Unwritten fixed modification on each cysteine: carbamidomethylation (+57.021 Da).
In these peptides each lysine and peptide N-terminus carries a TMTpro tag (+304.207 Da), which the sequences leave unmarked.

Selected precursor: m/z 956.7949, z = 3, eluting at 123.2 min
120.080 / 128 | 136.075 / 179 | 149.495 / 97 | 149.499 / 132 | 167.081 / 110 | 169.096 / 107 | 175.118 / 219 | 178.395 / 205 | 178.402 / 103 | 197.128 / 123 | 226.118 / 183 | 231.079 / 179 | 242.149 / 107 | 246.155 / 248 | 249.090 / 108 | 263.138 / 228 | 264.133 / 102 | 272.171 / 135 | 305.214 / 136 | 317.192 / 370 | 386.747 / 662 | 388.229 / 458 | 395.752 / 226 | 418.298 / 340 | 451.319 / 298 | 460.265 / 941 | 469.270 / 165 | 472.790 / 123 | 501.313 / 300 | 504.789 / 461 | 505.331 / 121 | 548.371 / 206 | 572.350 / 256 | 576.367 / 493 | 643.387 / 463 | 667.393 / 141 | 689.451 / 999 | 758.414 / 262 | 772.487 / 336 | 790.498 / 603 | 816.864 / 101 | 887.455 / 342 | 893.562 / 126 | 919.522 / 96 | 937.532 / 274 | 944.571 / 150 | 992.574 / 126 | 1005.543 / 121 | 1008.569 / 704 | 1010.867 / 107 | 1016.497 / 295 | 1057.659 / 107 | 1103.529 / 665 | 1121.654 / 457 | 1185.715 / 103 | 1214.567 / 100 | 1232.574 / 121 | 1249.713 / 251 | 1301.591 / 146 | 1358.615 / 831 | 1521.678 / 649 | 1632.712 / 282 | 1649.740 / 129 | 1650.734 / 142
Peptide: LSAITM[+15.9949]ALQYGS[+79.9663]ESEEDAALAAAR (near certain, 99%)
Calculated monoisotopic mass: 2867.3585 Da
Mass error: +1.5 ppm
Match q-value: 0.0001
Protein's organism: Homo sapiens
Neutral mass: 2867.363 Da
Matched peaks:
b4 689.451
y14-H3PO4 1358.615
b7 1008.569
y11 1103.529
y15-H3PO4 1521.678
b5 790.498
b3 576.367
y7 643.387
y4 388.229
b8 1121.654
y3 317.192
y9 887.455
b1 418.298
b5-H2O 772.487
y5 501.313
y10 1016.497
b6 937.532
y8 758.414
y6 572.350
b9 1249.713
y2 246.155
y1 175.118
a3 548.371
TM[+15.9949]-H2O internal 231.079
Y immonium 136.075
b7-CH4SO 944.571
y13-H3PO4 1301.591
y16-H3PO4 iso1 1650.734
cleaved tag 305.214
y16-H3PO4 1649.740
y12 1232.574
b2 505.331
TM[+15.9949] internal 249.090
b8-CH4SO 1057.659
LQ internal 242.149
b9-CH4SO 1185.715
y12-H2O 1214.567
b6-H2O 919.522

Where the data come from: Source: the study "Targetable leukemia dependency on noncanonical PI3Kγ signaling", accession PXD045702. The sample is from Homo sapiens. The sample: extract: phosphopeptide enrichment (Fe-NTA). Proteins were proteolysed with trypsin. Acquisition details: instrument Orbitrap Fusion Lumos, fragmentation HCD.